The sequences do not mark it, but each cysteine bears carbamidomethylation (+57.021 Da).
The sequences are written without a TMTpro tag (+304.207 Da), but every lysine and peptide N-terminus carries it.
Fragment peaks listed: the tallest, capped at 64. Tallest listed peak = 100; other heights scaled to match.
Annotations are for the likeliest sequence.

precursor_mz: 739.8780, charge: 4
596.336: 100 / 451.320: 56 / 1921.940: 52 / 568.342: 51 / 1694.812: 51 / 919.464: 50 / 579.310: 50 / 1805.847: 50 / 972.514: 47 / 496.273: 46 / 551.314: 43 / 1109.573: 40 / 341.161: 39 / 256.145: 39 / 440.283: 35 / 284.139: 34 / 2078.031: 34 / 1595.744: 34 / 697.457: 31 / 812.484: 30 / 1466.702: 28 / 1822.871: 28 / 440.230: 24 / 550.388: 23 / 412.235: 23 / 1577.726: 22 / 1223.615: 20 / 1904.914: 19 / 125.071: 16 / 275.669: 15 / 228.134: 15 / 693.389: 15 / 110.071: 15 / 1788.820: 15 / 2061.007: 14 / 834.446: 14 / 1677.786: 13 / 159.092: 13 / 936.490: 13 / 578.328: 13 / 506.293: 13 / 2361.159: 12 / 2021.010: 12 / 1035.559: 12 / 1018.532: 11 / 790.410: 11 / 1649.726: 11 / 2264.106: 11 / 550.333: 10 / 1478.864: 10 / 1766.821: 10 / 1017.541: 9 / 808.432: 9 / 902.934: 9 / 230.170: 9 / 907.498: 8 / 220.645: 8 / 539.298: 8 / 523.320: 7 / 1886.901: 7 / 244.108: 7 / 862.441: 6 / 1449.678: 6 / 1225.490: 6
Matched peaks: 451.320 = y1+ +K, 550.388 = y2+ +V, 697.457 = y3+ +F, 812.484 = y4+ +D, 972.514 = y5+ +C, 1109.573 = y6+ +H, 1223.615 = y7+ +N, 1466.702 = y9+ +NE, 1595.744 = y10+ +E, 1694.812 = y11+ +V, 1822.871 = y12+ +Q, 1921.940 = y13+ +V, 2021.010 = y14+ +V, 2078.031 = y15+ +G, 2264.106 = y16+ +W, 2361.159 = y17+ +P, 596.336 = b2+ +QY, 693.389 = b3+ +P, 936.490 = b5+ +WG, 1035.559 = b6+ +V, 1449.678 = y9-NH3+, 1577.726 = y10-H2O+, 1677.786 = y11-NH3+, 1805.847 = y12-NH3+, 902.934 = y12-H2O++, 1904.914 = y13-NH3+, 2061.007 = y15-NH3+, 578.328 = b2-H2O+, 579.310 = b2-NH3+, 862.441 = b4-NH3+, 919.464 = b5-NH3+, 1017.541 = b6-H2O+, 1018.532 = b6-NH3+, 568.342 = a2+, 228.134 = int(VQ), 244.108 = int(WG), 256.145 = int(PW-CO), 284.139 = int(PW), 341.161 = int(PWG), 440.230 = int(PWGV), 539.298 = int(PWGVV), 110.071 = imm. H, 159.092 = imm. W
Ranking: {"QYPWGVVQVENENHCDFVK": 0.99}
Mods: only the fixed ones
Elemental formula: C121[13C]14H200N30[15N]4O38S
Calculated mass: 2955.4835 Da
Cleavages seen: 16 of 18
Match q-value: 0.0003

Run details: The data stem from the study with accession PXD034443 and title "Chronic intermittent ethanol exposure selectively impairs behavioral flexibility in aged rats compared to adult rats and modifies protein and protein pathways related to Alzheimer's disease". The sample derives from Rattus norvegicus. Protein cleavage by trypsin. Mass spectrometer used: Q Exactive HF.